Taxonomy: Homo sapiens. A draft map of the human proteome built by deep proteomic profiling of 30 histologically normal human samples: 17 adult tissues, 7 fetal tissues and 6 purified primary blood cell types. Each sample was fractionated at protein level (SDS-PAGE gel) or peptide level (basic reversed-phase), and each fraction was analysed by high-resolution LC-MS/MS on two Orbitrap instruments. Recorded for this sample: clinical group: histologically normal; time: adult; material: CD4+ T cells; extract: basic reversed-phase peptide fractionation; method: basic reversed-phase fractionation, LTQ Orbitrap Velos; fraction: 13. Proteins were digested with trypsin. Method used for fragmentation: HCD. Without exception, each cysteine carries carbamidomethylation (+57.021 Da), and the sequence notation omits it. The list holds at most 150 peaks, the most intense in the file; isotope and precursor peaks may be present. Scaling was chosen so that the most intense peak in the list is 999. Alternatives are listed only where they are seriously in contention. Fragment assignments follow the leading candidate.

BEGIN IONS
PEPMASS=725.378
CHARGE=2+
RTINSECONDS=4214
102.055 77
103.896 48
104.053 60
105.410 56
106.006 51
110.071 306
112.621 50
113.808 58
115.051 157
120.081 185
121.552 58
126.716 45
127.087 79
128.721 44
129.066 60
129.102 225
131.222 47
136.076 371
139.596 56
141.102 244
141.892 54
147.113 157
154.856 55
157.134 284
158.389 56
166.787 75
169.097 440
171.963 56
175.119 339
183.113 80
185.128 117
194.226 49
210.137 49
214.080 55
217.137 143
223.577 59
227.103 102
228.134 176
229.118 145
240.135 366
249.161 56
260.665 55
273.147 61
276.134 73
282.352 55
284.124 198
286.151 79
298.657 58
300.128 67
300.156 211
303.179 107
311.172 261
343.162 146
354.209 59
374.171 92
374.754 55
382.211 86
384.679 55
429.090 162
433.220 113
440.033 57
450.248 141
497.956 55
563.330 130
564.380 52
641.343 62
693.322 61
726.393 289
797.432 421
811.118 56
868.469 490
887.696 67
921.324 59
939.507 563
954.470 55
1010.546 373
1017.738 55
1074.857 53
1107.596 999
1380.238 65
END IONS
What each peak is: [(115.051, "b1"), (120.081, "immonium F"), (136.076, "immonium Y"), (141.102, "PA-CO internal"), (169.097, "PA internal"), (175.119, "y1"), (228.134, "b2"), (229.118, "LD internal"), (240.135, "PAA internal"), (276.134, "FQ internal"), (284.124, "DPA internal"), (286.151, "y2-NH3"), (303.179, "y2"), (311.172, "PAAA internal"), (343.162, "b3"), (382.211, "PAAAA internal"), (433.220, "y3-NH3"), (450.248, "y3"), (563.330, "y4"), (797.432, "y6"), (868.469, "y7"), (939.507, "y8"), (1010.546, "y9"), (1107.596, "y10")]
Hits: {"[Carbamyl]-ALDPAAAAYLFQR": "99%"}
Chemical formula: C66H100N18O19; Calculated monoisotopic mass: 1448.7412 Da; Matched intensity: 59%; Backbone bonds with an ion: 11 of 12; Taxon: Homo sapiens; Order not fixed by the main ion series: A8-Y9